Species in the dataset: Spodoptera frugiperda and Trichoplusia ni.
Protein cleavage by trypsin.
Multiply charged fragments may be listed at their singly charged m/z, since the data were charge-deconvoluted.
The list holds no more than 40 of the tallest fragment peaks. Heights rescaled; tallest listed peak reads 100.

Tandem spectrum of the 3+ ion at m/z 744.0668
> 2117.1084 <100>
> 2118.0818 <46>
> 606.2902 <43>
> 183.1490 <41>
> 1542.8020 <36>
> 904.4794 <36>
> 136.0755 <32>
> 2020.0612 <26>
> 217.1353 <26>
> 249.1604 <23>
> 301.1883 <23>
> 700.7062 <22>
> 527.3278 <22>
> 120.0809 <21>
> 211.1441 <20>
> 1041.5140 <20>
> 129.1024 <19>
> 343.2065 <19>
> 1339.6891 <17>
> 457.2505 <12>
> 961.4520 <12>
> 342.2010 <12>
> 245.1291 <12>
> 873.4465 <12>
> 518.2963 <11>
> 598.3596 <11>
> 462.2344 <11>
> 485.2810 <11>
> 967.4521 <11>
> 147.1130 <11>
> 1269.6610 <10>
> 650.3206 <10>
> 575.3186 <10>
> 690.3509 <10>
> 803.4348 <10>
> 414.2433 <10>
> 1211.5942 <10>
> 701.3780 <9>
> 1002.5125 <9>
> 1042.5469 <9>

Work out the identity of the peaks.
147.1130 -> y1, 462.2344 -> y4, 575.3186 -> y5, 690.3509 -> y6, 803.4348 -> y7, 904.4794 -> y8, 1339.6891 -> y12, 2020.0612 -> y18, 2117.1084 -> y19, 211.1441 -> b2, 1042.5469 -> b19 2+, 129.1024 -> y1-H2O, 518.2963 -> b5-H2O, 183.1490 -> a2

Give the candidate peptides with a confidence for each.
IPPDINQLANLHTLDISNNK
How sure: almost certain, 99%

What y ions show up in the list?
y1, y4, y5, y6, y7, y8, y12, y18 and y19.

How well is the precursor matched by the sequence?
Theory gives m/z 744.0657; the error is then +1.4 ppm.